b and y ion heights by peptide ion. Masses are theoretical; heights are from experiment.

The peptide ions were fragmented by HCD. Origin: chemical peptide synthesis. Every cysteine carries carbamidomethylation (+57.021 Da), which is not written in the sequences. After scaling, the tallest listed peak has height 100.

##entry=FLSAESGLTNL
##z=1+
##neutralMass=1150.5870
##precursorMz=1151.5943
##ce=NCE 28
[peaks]
	261.160 100 b2
	692.325 46 b7
	805.409 46 b8
	419.229 38 b4
	906.457 29 b9
	548.271 25 b5
	604.330 25 y6
	635.304 25 b6
	347.193 21 y3
	733.373 17 y7
	246.145 12 y2
	348.192 12 b3
	1020.500 12 b10
	804.410 8 y8

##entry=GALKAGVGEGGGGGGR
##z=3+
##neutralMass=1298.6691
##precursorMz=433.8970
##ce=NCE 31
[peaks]
	517.248 100 y7
	403.205 62 y5
	346.183 47 y4
	460.226 46 y6
	289.162 26 y3
	654.393 20 b8
	202.106 15 y5^2+
	498.303 14 b6
	703.312 13 y9
	597.372 12 b7
	230.617 11 y6^2+
	129.066 9 b2
	173.595 8 y4^2+
	529.771 8 y13^2+
	930.439 7 y12
	175.119 6 y1
	232.140 6 y2
	646.290 6 y8
	242.150 4 b3
	259.128 4 y7^2+
	441.282 4 b5
	586.313 4 y14^2+
	859.402 4 y11
	370.245 3 b4
	783.436 3 b9

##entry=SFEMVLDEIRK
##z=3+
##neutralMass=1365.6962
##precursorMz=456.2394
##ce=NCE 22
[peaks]
	566.805 100 y9^2+
	502.284 21 y8^2+
	235.108 16 b2
	640.339 9 y10^2+
	436.764 7 y7^2+
	660.367 5 y5
	773.452 5 y6
	364.150 3 b3
	387.229 3 y6^2+
	545.341 2 y4
	872.520 2 y7
	416.298 1 y3

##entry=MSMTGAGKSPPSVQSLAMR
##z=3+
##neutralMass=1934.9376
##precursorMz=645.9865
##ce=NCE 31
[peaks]
	1085.577 100 y10
	543.292 89 y10^2+
	705.371 63 y6
	577.313 62 y5
	1172.609 55 y11
	219.080 48 b2
	988.524 43 y9
	793.920 39 y16^2+
	743.396 34 y15^2+
	902.956 28 y18^2+
	377.197 25 y3
	891.472 25 y8
	175.119 21 y1
	490.281 19 y4
	679.366 16 y13^2+
	804.440 16 y7
	859.440 15 y17^2+
	851.375 13 b9
	494.766 10 y9^2+
	451.168 9 b4
	350.120 8 b3
	714.885 7 y14^2+
	650.856 6 y12^2+
	306.159 5 y2
	586.808 5 y11^2+
	1132.513 3 b12
	1231.581 3 b13
	474.717 2 b10^2+
	616.294 2 b13^2+
	636.248 2 b7

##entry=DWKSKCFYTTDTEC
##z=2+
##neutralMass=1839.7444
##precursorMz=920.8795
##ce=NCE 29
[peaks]
	179.048 100 y1
	1115.498 25 b8
	308.091 22 y2
	302.114 20 b2
	716.814 20 b11^2+
	409.139 19 y3
	517.241 17 b4
	952.435 16 b7
	1216.546 15 b9
	770.326 14 y12^2+
	726.261 13 y6
	1411.550 13 y11
	1432.620 13 b11
	1317.593 11 b10
	625.213 10 y5
	645.336 10 b5
	805.366 10 b6
	767.338 9 b12^2+
	831.859 9 b13^2+
	889.324 9 y7
	430.208 8 b3
	524.166 8 y4
	1533.668 8 b12
	659.300 7 b10^2+
	1662.710 6 b13
	1539.645 5 y12
	1324.518 4 y10
	608.776 3 b9^2+
	558.253 2 b8^2+
	1036.393 2 y8

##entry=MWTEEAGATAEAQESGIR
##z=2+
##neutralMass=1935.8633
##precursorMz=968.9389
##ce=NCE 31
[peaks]
	1189.581 100 y12
	1260.618 62 y13
	1061.522 61 y10
	960.474 40 y9
	318.127 38 b2
	760.395 35 y7
	889.437 29 y8
	1132.559 28 y11
	1389.661 28 y14
	1619.751 23 y16
	432.257 19 y4
	1518.703 15 y15
	419.175 14 b3
	175.119 12 y1
	689.358 12 y6
	561.299 11 y5
	345.224 7 y3
	548.217 4 b4
	677.260 4 b5
	748.297 4 b6
	288.203 2 y2
	805.319 2 b7
	876.356 2 b8

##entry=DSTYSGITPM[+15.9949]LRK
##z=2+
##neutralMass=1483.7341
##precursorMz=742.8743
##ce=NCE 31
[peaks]
	1018.571 100 y9
	761.434 89 y6
	931.539 85 y8
	660.386 81 y5
	304.114 31 b3
	1181.635 26 y10
	591.321 24 y10^2+
	874.518 20 y7
	641.845 18 y11^2+
	554.209 14 b5
	416.298 13 y3
	466.273 13 y8^2+
	467.177 12 b4

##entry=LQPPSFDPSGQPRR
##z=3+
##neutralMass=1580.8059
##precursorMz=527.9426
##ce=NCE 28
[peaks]
	670.839 100 y12^2+
	399.222 24 y7^2+
	622.313 19 y11^2+
	242.150 18 b2
	797.438 10 y7
	573.786 5 y10^2+
	175.119 2 y1

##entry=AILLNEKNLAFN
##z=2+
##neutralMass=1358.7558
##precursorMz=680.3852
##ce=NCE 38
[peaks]
	185.128 100 b2
	298.213 51 b3
	133.061 24 y1
	896.520 21 b8
	280.129 17 y2
	411.297 5 b4
	654.382 4 b6
	706.388 4 y6
	1009.604 4 b9
	949.474 3 y8
	1080.641 3 b10
	448.764 2 b8^2+
	525.340 2 b5
	351.166 1 y3
	835.431 1 y7
	1062.558 1 y9

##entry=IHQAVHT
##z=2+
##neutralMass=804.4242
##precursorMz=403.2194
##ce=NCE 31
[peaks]
	346.677 100 y6^2+
	251.150 99 b2
	257.124 81 y2
	555.289 35 y5
	450.246 26 b4
	549.314 25 b5
	379.209 24 b3
	427.230 20 y4
	120.066 15 y1
	692.347 13 y6
	356.193 11 y3
	343.690 4 b6^2+

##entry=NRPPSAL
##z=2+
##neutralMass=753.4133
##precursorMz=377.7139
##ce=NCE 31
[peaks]
	132.102 100 y1
	271.151 64 b2
	623.326 60 b6
	552.289 57 b5
	203.139 21 y2
	368.204 17 b3
	484.277 15 y5
	387.224 7 y4
	465.257 7 b4

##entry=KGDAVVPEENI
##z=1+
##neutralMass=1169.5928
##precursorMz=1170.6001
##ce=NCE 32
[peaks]
	570.325 100 b6
	601.283 46 y5
	471.256 45 b5
	700.351 16 y6
	301.151 7 b3
	372.188 7 b4
	925.463 7 b9
	796.420 6 b8
	375.187 4 y3
	667.377 3 b7
	1039.505 3 b10
	246.145 2 y2